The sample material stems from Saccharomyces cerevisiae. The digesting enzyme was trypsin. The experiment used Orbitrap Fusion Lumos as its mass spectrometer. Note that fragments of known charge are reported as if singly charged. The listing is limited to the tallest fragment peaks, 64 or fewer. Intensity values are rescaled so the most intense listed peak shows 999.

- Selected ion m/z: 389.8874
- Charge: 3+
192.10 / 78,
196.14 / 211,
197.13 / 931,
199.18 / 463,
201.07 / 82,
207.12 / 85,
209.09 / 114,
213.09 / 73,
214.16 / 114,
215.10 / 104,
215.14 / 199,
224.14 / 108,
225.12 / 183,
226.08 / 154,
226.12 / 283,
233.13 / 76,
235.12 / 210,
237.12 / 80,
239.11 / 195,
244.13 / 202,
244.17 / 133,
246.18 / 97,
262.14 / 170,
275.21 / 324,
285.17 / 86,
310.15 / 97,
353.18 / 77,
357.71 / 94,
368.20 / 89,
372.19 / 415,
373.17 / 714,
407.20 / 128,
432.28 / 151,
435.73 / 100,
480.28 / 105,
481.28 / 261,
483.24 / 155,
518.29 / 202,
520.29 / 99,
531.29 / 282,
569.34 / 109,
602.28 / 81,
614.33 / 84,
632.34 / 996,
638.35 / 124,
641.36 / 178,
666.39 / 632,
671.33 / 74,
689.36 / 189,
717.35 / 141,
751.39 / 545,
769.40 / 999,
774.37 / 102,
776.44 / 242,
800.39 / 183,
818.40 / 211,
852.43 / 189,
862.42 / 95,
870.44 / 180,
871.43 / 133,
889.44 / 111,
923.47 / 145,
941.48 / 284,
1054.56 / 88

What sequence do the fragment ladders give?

The precursor ion (m/z 389.8874, charge 3+) has a neutral mass of 1166.640 Da.

Series: y; read from: C-terminus; start: water plus a proton (19.018):
y 531.29: +512.27 = a stretch of undetermined residues
y 632.34: +101.05 = T
y 769.40: +137.06 = H
y 870.44: +101.04 = T
y 941.48: +71.04 = A
y 1054.56: +113.08 = L/I
Beyond the last y ion, up to the whole peptide (MH+): 113.09 = L/I

Reading, N- to C-terminus: LLATHT[512.27 Da] (unresolved stretches are given as masses). L is written for L/I.

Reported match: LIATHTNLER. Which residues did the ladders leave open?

512.27 Da is NLER, whose residues add up to 512.271.
Whole peptide: calculated 1166.641 Da, measured 1166.640.

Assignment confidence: secure, 99%
Annotated peaks: y6 = 769.40 | y5 = 632.34 | y6-H2O = 751.39 | a2 = 199.18 | y8 = 941.48 | y4 = 531.29 | y7-H2O = 852.43 | y7 = 870.44 | y8-H2O = 923.47 | y7^2 = 435.73 | int. ATH = 310.15 | y9 = 1054.56 | y5-H2O = 614.33